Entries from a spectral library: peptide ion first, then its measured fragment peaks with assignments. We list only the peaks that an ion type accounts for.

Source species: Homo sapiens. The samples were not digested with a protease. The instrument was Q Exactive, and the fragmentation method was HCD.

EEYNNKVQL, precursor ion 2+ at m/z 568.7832
84.045 = 4341 = imm E-H2O
84.081 = 5244 = imm K-NH3
86.097 = 9272 = imm L/I
101.071 = 4148 = imm Q
102.055 = 2202 = a1
132.102 = 4741 = y1
136.076 = 10000 = imm Y
231.097 = 3799 = a2
241.082 = 2556 = b2-H2O
242.150 = 3193 = y2-H2O
243.132 = 4443 = y2-NH3
259.093 = 2832 = b2
260.160 = 1604 = y2
456.257 = 1036 = int(NNKV)
487.324 = 1013 = y4
504.258 = 1338 = y8²⁺
715.411 = 1863 = y6
760.324 = 912 = b6-H2O
859.393 = 3250 = b7-H2O
860.386 = 1484 = b7-NH3
877.407 = 1691 = b7
878.479 = 2510 = y7
Reliability: very high, 99%

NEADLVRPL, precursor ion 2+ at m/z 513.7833
72.082 = 6313 = imm V
84.045 = 1183 = imm E-H2O
86.097 = 10000 = imm L/I
87.056 = 1466 = a1
88.040 = 1864 = imm D
102.055 = 2993 = imm E
132.102 = 4045 = y1
173.092 = 1049 = int(EA-CO)
201.087 = 1770 = int(EA)
201.125 = 558 = int(DL-CO)
216.098 = 3840 = a2
226.082 = 1720 = b2-H2O
229.119 = 732 = int(DL)
229.155 = 1493 = y2
244.093 = 4365 = b2
298.104 = 561 = b3-NH3
315.130 = 1354 = b3
385.256 = 1790 = y3
430.157 = 630 = b4
484.326 = 2812 = y4
597.409 = 2488 = y5
712.435 = 4980 = y6
783.472 = 7588 = y7
798.413 = 453 = b7
Reliability: very high, 99%